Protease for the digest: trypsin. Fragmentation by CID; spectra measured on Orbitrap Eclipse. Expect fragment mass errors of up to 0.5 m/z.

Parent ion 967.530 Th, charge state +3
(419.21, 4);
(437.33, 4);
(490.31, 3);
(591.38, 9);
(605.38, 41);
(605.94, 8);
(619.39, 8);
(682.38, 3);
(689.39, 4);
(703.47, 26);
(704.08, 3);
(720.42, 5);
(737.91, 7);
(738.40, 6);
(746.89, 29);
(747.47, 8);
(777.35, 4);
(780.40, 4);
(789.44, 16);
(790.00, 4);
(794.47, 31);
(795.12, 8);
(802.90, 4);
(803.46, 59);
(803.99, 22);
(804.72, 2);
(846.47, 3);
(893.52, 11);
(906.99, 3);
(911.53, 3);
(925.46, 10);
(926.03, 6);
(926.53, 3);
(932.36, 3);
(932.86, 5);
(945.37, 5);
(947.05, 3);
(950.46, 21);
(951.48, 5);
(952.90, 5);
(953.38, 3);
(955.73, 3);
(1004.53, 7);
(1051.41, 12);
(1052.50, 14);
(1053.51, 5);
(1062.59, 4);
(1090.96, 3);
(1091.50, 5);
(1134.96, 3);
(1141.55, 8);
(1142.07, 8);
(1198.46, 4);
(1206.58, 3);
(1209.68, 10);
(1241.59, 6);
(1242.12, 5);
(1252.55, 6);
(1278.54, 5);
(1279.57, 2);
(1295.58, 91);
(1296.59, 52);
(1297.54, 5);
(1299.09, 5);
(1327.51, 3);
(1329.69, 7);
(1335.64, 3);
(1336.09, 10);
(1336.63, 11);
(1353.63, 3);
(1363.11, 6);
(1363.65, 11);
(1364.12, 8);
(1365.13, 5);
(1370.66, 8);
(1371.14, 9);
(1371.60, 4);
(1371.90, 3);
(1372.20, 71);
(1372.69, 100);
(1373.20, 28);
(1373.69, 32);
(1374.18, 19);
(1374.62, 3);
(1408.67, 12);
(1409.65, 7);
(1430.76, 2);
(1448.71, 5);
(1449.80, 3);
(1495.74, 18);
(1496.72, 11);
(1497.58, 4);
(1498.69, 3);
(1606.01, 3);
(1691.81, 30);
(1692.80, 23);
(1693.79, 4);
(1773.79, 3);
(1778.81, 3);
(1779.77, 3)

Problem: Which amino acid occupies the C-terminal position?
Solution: Arginine, i.e. R.

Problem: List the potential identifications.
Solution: [+304.2071]-NAETGK[+304.2071]PVSLPFTGPYSTVNGR
Confidence: 99%

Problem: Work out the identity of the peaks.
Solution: y12 at 1295.58, b10²⁺ at 803.46, y12+i at 1296.59, b6²⁺ at 605.38, y16 at 1691.81, b9²⁺ at 746.89, b8²⁺ at 703.47, y16+i at 1692.80, y9 at 950.46, y14 at 1495.74, y13 at 1408.67, y10 at 1051.41, y8 at 893.52, y14+i at 1496.72, b21²⁺ at 1363.65, b12²⁺ at 925.46, b6 at 1209.68, a3 or y11-NH3²⁺ at 591.38, y19²⁺ at 1141.55, b3 at 619.39, y13+i at 1409.65, b14²⁺ at 1004.53, y21²⁺ at 1241.59, b4 at 720.42, y9+i at 951.48, y17²⁺ at 1062.59, y11 at 1198.46, b1 at 419.21, b5 at 777.35, y16²⁺ at 846.47, y18²⁺ at 1090.96, b10 at 1606.01, b2 at 490.31

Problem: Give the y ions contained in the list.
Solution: y8, y9, y10, y11, y12, y13, y14, y16, y17, y18, y19 and y21.

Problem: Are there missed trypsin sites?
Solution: Count: 0.